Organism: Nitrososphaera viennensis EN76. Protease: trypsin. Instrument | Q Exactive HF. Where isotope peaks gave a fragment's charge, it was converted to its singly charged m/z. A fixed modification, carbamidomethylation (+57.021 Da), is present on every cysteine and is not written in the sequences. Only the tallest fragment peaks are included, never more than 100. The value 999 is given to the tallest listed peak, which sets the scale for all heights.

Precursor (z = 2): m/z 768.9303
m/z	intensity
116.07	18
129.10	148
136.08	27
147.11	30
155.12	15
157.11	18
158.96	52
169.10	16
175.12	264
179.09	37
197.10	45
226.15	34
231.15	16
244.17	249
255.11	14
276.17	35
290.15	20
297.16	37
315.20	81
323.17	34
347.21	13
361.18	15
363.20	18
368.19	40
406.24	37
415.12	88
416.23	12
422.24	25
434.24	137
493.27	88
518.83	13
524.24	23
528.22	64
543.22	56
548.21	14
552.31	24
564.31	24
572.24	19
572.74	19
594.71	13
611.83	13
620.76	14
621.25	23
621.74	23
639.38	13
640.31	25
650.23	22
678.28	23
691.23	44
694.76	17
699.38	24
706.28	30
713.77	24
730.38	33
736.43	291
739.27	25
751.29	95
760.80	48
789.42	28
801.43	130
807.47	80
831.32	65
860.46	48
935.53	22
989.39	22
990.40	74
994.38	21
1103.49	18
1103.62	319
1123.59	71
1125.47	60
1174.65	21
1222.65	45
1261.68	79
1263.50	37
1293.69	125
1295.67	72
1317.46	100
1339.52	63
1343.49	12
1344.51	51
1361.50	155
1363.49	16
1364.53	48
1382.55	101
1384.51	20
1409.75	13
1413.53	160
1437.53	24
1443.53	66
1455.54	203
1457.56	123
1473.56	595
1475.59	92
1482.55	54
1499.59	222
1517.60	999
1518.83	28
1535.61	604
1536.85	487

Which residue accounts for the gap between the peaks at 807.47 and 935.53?
The residue matching the gap of 128.06 is glutamine (Q), residue mass 128.06.

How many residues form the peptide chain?
It has 15 residues.

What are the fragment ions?
129.10 is y1-18; 147.11 is y1; 226.15 is y2-18; 244.17 is y2; 276.17 is b2; 297.16 is int PAQ; 315.20 is y3; 323.17 is int PPQ; 363.20 is b3; 368.19 is int APAQ; 406.24 is a4; 416.23 is b4-18; 422.24 is int PPQV; 434.24 is b4; 493.27 is int PPQVA; 552.31 is y11(2+); 611.83 is b12(2+); 639.38 is y6; 730.38 is b7; 736.43 is y7; 801.43 is b8; 807.47 is y8; 935.53 is y9; 1103.62 is y11; 1123.59 is b11; 1174.65 is y12; 1222.65 is b12; 1261.68 is y13; 1293.69 is b13; 1536.85 is p

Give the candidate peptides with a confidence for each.
1. KFSAPAQAPPQVAPK: confident, 99%

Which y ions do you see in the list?
y1, y2, y3, y6, y7, y8, y9, y11, y12 and y13.